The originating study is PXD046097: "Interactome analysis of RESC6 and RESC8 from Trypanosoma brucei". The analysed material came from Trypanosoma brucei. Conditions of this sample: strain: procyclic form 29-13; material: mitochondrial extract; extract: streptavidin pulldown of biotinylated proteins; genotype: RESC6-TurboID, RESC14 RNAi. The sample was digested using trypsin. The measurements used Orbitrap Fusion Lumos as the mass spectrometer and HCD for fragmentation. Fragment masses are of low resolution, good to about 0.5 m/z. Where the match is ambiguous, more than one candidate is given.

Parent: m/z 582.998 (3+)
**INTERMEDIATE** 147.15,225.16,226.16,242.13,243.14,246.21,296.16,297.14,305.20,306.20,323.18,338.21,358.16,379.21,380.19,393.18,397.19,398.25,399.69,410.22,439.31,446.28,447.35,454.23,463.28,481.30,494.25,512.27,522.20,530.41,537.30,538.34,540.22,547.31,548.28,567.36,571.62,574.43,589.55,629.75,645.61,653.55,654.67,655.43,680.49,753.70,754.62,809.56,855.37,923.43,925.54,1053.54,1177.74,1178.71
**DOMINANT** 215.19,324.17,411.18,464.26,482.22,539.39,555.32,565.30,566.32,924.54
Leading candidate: LQAEKPGVHDDVVLVK
Confidence in the match: 98%
Modified residues: none | Molecular formula: C78H131N21O24 | Share of listed intensity explained: 27% | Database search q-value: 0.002 | Species: Trypanosoma brucei | Measured neutral mass: 1745.972 Da
Labelled peaks: 147.15 -> y1+, 225.16 -> b2-NH3+, 242.13 -> b2+, 246.21 -> y2+, 296.16 -> b3-NH3+, 512.27 -> y9++, 538.34 -> b10++, 539.39 -> y5-H2O+, 589.55 -> y11++, 645.61 -> b12++, 653.55 -> y12++, 655.43 -> y6-NH3+, 753.70 -> y14++, 924.54 -> y8+, 925.54 -> y8+ 13C, 1177.74 -> y11+, 1178.71 -> y11+ 13C